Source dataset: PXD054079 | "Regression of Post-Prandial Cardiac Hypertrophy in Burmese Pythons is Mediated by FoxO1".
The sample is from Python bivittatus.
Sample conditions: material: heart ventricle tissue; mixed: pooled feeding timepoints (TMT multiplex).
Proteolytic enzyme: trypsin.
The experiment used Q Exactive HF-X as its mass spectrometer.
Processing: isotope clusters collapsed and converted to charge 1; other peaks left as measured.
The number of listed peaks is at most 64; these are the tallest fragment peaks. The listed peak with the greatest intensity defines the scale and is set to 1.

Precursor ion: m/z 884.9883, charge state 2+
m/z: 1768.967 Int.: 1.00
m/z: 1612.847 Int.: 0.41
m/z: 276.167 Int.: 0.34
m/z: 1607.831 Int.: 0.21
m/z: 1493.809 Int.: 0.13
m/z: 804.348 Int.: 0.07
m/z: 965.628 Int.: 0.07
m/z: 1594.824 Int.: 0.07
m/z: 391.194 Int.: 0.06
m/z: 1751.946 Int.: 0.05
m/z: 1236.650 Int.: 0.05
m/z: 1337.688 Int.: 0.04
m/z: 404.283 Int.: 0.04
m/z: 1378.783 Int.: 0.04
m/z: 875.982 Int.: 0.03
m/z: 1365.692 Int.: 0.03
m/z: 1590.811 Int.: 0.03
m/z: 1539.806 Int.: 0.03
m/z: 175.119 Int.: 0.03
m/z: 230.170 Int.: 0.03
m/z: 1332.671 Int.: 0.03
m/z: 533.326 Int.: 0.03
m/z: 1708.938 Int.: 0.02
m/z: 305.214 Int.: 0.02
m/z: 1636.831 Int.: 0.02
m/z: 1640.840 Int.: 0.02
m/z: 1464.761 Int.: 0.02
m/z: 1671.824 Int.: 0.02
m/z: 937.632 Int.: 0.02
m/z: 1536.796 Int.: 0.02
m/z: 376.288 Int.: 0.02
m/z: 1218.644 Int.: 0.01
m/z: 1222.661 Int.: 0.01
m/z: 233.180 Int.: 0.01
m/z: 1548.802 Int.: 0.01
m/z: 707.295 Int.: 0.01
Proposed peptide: [+304.2071]-VEK[+304.2071]PGSGDDTR, near certain
Modifications: a TMTpro tag on the N-terminus and a TMTpro tag on K3 | Theoretical neutral mass: 1767.9612 Da | Mass error: +0.5 ppm | Cleavages seen: 7 of 10 | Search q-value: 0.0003 | Protein's organism: Python bivittatus | Measured neutral mass: 1767.962 Da
Assignments: prec+ at 1768.967, y2+ at 276.167, b9+ at 1493.809, y8+ at 804.348, b3+ at 965.628, y3+ at 391.194, y9+ at 1236.650, b1+ at 404.283, b8+ at 1378.783, prec-H2O++ at 875.982, y10+ at 1365.692, y1+ at 175.119, b2+ at 533.326, tag ion at 305.214, a3+ at 937.632, a1+ at 376.288, y9-H2O+ at 1218.644, y7+ at 707.295